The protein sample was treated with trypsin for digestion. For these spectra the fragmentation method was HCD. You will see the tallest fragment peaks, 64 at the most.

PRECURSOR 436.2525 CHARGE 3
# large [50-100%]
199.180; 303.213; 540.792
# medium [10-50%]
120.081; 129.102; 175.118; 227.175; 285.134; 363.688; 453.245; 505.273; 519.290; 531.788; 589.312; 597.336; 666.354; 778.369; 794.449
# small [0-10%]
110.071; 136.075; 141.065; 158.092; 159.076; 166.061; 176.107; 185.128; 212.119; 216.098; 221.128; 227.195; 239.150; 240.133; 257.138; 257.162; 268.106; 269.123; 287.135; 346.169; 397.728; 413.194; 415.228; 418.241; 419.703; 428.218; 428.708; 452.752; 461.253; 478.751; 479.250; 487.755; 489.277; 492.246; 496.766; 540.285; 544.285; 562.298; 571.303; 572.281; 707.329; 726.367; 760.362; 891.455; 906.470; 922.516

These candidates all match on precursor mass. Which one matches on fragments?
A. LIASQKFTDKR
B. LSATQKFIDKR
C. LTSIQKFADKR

LIASQKFTDKR, labeled A. Matching the b and y ions to the spectrum gives 12 for A, 4 for B and 5 for C.

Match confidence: 99%
Peak assignments:
175.118,y1
303.213,y2
418.241,y3
519.290,y4
666.354,y5
794.449,y6
397.728,y6++
922.516,y7
505.273,y8++
540.792,y9++
597.336,y10++
227.175,b2
158.092,y1-NH3
452.752,y7-H2O++
453.245,y7-NH3++
531.788,y9-H2O++
199.180,a2
141.065,int(AS-H2O)
159.076,int(AS)
185.128,int(IA)
216.098,int(SQ)
257.162,int(QK)
269.123,int(ASQ-H2O)
287.135,int(ASQ)
415.228,int(ASQK)
492.246,int(KFTD)
120.081,imm(F)